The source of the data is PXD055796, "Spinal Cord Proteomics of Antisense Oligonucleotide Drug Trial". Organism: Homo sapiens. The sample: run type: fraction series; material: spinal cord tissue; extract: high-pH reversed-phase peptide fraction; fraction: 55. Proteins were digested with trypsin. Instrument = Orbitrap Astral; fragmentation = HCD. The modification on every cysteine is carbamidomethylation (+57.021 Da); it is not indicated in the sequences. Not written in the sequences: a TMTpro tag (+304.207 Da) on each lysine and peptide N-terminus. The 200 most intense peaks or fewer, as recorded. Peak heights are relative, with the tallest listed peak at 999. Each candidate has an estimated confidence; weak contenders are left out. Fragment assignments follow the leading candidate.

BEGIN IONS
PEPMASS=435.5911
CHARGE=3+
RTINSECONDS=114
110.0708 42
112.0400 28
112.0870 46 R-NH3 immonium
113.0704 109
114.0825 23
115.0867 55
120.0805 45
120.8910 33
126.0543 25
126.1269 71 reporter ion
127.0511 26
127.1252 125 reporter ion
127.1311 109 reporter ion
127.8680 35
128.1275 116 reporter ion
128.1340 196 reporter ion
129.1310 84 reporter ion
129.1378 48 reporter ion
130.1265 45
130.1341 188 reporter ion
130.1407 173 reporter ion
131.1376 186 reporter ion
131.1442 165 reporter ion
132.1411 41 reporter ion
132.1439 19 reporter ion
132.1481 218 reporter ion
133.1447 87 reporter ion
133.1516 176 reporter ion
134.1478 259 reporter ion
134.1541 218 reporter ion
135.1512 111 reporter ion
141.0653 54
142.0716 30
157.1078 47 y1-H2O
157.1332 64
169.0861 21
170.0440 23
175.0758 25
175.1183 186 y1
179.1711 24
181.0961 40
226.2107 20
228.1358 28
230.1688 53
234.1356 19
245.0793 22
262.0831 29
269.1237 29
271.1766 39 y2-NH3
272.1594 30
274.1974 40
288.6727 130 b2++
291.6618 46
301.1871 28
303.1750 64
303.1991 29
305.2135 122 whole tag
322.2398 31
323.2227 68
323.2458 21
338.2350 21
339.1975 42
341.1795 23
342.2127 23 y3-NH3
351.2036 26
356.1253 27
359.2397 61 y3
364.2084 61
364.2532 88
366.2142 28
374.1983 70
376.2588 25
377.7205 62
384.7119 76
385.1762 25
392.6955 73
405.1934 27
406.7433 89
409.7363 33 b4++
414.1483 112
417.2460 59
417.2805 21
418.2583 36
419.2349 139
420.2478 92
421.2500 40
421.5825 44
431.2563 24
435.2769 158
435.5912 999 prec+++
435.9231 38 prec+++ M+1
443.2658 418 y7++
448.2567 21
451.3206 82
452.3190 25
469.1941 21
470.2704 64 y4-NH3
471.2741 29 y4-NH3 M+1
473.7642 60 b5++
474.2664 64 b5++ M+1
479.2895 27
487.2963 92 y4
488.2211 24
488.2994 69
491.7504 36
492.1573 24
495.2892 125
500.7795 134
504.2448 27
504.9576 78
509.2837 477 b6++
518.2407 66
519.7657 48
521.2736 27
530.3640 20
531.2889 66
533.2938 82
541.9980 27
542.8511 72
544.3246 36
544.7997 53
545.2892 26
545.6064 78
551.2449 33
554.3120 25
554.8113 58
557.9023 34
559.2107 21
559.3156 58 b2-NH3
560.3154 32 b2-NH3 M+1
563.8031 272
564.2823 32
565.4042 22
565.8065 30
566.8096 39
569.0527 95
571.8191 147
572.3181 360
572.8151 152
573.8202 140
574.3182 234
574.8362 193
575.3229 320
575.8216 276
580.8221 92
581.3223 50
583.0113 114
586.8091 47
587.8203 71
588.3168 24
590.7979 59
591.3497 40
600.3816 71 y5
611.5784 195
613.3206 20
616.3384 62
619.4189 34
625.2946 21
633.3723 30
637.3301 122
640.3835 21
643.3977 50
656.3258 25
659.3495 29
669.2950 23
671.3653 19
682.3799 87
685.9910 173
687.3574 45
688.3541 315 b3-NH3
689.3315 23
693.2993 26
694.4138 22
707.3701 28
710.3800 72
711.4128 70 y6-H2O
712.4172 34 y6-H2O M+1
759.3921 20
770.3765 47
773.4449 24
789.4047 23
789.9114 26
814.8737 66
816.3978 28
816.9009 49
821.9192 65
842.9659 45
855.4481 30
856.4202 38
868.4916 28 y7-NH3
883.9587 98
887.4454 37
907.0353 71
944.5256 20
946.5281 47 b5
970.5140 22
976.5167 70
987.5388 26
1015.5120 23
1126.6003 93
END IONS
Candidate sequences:
#1 DRELQALR: high, 99%
Elemental formula: C49[13C]7H98N16[15N]2O17; Intensity explained: 40%; Bonds covered: 7 of 7; Protein match: Kinesin-like protein KIF1C (KIF1C, O43896); Residues: 855-862; Protein's organism: Homo sapiens; Measured neutral mass: 1303.751 Da; Order not fixed by the main ion series: none